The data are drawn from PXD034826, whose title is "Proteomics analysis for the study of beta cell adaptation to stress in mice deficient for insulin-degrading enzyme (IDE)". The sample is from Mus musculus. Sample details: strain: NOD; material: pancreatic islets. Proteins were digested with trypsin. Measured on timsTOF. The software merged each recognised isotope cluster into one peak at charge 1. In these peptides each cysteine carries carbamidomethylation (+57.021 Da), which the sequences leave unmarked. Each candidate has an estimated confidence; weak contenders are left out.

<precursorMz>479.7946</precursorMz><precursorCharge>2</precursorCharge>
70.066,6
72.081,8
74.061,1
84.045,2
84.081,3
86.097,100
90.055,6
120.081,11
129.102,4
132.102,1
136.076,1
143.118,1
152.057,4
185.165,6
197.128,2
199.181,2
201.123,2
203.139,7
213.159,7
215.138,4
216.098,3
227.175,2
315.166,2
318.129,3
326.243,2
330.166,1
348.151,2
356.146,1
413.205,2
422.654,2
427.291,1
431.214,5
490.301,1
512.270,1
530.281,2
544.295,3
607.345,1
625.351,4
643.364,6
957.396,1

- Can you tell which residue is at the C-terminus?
  Residue: alanine (A).

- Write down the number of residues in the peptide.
  Residue count: 9.

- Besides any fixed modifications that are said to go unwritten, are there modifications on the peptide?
  No modification to report.

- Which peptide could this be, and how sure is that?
  - VLITTDLLA (near certain, 99%)

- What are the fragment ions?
  immonium V at 72.081 | immonium T at 74.061 | immonium L/I at 86.097 | y1 at 90.055 | a2 at 185.165 | internal IT-H2O at 197.128 | internal LI-CO at 199.181 | y2 at 203.139 | b2 at 213.159 | internal IT at 215.138 | internal LI at 227.175 | internal TTD at 318.129 | b3 at 326.243 | internal TDL at 330.166 | b4 at 427.291 | internal ITTD at 431.214 | b6-H2O at 625.351 | b6 at 643.364

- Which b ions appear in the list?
  b2, b3, b4 and b6.